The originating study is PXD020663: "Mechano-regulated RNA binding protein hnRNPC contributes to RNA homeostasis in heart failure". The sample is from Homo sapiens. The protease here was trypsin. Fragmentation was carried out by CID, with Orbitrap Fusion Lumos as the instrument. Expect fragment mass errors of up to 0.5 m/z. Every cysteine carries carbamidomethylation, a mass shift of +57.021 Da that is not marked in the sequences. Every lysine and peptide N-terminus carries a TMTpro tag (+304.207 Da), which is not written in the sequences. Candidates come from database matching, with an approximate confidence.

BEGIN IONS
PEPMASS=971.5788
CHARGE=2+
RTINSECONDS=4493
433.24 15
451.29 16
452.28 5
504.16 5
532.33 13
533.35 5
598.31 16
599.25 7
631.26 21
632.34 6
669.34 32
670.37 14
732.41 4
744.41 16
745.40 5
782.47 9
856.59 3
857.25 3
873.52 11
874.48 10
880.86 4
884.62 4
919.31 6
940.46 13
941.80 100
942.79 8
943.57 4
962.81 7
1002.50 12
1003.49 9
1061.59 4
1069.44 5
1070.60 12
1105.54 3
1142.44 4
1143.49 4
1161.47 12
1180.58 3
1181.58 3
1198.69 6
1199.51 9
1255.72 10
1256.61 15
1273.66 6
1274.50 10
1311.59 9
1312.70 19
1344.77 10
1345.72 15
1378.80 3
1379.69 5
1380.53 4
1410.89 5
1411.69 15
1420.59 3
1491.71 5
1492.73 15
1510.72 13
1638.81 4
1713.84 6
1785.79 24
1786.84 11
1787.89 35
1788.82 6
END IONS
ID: QVVLEEGTIAFK, probability 99%
Mods: only the fixed ones; Precursor mass error: -0.1 ppm; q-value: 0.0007; Precursor neutral mass: 1941.143 Da
Annotated peaks:
y1 451.29
y2 598.31
y3 669.34
y4 782.47
y6 940.46
y7 1069.44
y8 1198.69
y9 1311.59
y10 1410.89
b1 433.24
b2 532.33
b3 631.26
b4 744.41
b5 873.52
b6 1002.50
b9 1273.66
b10 1344.77
y8-H2O 1180.58
y8-NH3 1181.58
y11-NH3 1492.73
b5-NH3 856.59
b8-H2O 1142.44
b8-NH3 1143.49
b9-H2O 1255.72
b9-NH3 1256.61
a2 504.16
y1 isotope 452.28
b2 isotope 533.35
y2 isotope 599.25
b3 isotope 632.34
y3 isotope 670.37
b4 isotope 745.40
b6 isotope 1003.49